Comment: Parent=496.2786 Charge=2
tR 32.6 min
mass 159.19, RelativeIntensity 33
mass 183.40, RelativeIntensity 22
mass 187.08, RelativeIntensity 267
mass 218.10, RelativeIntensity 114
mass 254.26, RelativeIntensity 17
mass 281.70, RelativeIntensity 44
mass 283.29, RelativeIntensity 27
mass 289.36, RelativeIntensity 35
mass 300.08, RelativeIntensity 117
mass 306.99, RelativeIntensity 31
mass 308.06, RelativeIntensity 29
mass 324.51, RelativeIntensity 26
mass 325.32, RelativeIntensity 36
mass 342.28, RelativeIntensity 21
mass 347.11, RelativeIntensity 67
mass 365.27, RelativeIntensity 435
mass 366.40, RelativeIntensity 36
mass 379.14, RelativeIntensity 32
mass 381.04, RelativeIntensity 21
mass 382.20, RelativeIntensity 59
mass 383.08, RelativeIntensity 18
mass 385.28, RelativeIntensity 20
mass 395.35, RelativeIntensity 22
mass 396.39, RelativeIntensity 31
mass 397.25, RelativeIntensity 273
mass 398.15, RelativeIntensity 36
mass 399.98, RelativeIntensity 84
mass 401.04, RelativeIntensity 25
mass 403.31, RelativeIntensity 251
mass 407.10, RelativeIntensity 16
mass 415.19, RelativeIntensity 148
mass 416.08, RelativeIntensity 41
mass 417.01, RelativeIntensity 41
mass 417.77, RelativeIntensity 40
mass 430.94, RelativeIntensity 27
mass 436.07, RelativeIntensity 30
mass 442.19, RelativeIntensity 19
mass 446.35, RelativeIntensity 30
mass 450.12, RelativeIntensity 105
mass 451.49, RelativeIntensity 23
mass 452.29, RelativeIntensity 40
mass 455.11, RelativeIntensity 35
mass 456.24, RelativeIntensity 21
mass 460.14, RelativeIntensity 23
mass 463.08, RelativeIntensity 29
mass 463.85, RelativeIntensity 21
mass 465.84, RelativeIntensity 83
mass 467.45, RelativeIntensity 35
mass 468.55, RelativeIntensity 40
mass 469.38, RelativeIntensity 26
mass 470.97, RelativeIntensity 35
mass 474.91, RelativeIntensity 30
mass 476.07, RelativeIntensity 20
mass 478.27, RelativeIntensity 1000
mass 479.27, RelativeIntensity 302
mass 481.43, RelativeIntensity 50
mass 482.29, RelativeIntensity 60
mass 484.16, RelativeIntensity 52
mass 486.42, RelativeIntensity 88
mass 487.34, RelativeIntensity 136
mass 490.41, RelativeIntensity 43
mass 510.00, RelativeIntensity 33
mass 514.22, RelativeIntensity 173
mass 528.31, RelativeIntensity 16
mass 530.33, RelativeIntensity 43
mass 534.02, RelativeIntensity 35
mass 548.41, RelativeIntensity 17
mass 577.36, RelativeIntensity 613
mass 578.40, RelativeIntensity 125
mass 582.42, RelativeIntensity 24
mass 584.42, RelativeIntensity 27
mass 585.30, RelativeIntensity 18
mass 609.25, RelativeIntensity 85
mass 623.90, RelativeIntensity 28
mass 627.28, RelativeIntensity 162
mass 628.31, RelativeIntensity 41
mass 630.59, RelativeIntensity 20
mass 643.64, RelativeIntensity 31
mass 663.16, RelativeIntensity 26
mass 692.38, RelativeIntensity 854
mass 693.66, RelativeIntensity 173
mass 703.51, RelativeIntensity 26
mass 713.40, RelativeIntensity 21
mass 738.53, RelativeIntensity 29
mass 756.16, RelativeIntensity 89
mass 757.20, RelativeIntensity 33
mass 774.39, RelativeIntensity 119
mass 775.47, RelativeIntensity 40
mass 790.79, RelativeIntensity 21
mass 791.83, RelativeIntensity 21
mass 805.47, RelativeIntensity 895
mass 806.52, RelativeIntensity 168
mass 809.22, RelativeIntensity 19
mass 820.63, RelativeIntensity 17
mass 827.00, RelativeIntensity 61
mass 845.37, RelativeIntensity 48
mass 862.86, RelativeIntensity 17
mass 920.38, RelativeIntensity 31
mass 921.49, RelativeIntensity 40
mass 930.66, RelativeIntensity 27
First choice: ADLDVIFAK [0.99]
PTMs: none | Calculated monoisotopic mass: 990.5386 Da | Error: +4.1 ppm | Matched intensity: 71% | Cleavages seen: 7 of 8 | Protein: carboxypeptidase Taq (Tb11.02.0100, Q386R0) | Organism: Trypanosoma brucei | Observed mass: 990.543 Da | Order not shown by the fragments: A1-D2
Annotation: 218.10: y2, 365.27: y3, 478.27: y4, 577.36: y5, 692.38: y6, 805.47: y7, 403.31: y7++, 187.08: b2, 300.08: b3, 415.19: b4, 514.22: b5, 627.28: b6, 774.39: b7, 845.37: b8, 397.25: b4-H2O, 609.25: b6-H2O, 487.34: prec-H2O++, 366.40: y3 13C, 398.15: b4-H2O 13C, 416.08: b4 13C, 479.27: y4 13C, 578.40: y5 13C, 628.31: b6 13C, 775.47: b7 13C, 806.52: y7 13C

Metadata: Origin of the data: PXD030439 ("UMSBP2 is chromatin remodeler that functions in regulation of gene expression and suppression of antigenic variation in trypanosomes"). Biological source: Trypanosoma brucei. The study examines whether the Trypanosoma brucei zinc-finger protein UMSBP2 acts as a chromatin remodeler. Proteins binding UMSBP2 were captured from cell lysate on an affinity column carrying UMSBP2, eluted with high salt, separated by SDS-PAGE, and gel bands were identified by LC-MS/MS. Recorded for this sample: material: cell lysate; treatment: affinity pull-down with TbUMSBP2 bait; extract: high-salt eluate, SDS-PAGE gel band, tryptic digest. Protein digestion was performed with trypsin. Instrument = LTQ Orbitrap; fragmentation = CID. Fragments were measured at unit resolution, so match them within 0.5 m/z.